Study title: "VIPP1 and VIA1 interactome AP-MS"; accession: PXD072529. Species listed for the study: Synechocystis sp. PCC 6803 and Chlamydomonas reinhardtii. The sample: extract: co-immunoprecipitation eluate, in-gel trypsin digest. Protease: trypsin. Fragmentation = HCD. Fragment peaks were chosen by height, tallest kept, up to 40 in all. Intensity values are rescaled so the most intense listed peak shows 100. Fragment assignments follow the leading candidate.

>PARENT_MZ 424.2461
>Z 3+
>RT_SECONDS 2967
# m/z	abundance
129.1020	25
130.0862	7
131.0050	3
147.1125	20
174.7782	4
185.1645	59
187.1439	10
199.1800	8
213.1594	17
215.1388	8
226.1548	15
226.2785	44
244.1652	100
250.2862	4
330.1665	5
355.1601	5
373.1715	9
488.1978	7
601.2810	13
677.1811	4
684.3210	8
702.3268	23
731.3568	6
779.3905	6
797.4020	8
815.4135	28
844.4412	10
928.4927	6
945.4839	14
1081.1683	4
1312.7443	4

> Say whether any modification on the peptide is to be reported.
Negative.

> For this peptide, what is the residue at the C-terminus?
K, lysine.

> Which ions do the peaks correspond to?
129.1020 -> y1-H2O, 130.0862 -> y1-NH3, 147.1125 -> y1, 185.1645 -> a2, 187.1439 -> int LT-CO, 213.1594 -> b2, 215.1388 -> int LT, 226.1548 -> y2-H2O, 244.1652 -> y2, 330.1665 -> int TLD, 355.1601 -> int DEK-H2O, 373.1715 -> int DEK, 488.1978 -> int DEKD, 731.3568 -> y6, 844.4412 -> y7, 945.4839 -> y8

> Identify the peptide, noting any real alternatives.
VLLTLDEKDPK
Match probability: 0.99

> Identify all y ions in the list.
y1, y2, y6, y7 and y8.